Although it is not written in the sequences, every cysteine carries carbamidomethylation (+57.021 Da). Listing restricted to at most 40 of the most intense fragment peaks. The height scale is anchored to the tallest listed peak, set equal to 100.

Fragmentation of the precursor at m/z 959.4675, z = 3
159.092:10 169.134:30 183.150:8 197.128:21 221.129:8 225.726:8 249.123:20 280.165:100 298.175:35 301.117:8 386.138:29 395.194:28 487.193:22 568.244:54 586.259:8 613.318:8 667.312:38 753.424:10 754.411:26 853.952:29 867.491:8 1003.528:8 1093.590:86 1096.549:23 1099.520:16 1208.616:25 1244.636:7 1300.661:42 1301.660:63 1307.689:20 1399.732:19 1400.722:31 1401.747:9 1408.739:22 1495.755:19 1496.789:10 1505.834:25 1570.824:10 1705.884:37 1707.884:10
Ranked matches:
  (+42.01)-MDPVTVWGNEPLSTVDPEIHDLIEK [90%]
Formula: C128H198N30O43S
Theoretical neutral mass: 2875.3950 Da
Mass error: -5.0 ppm
Intensity explained: 63%
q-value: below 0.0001
Protein's organism: Solanum lycopersicum
Measured neutral mass: 2875.381 Da
Identified fragments:
159.092 10 Imm-W
169.134 30 internal PV-CO
183.150 8 ?
197.128 21 internal PV
221.129 8 ?
225.726 8 ?
249.123 20 ?
280.165 100 internal PVT-H2O
298.175 35 internal PVT
301.117 8 internal GNE
386.138 29 b3+
395.194 28 ?
487.193 22 internal WGNE
568.244 54 b5-H2O+
586.259 8 b5+
613.318 8 internal PLSTVD
667.312 38 b6-H2O+
753.424 10 ?
754.411 26 y6+
853.952 29 ?
867.491 8 y7+
1003.528 8 ?
1093.590 86 y9+
1096.549 23 y19++
1099.520 16 ?
1208.616 25 y10+
1244.636 7 ?
1300.661 42 ?
1301.660 63 ?
1307.689 20 y11+
1399.732 19 ?
1400.722 31 ?
1401.747 9 ?
1408.739 22 y12+
1495.755 19 y13+
1496.789 10 ?
1505.834 25 ?
1570.824 10 ?
1705.884 37 y15+
1707.884 10 ?

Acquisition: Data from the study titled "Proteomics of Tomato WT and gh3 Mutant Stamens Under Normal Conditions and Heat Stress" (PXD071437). Species: Solanum lycopersicum. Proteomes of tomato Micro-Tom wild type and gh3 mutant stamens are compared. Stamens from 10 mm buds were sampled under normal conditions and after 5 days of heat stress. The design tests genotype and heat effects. Experimental condition: strain: Micro-Tom; material: stamens from 10 mm floral buds. The digesting enzyme was trypsin. The instrument used was Q Exactive.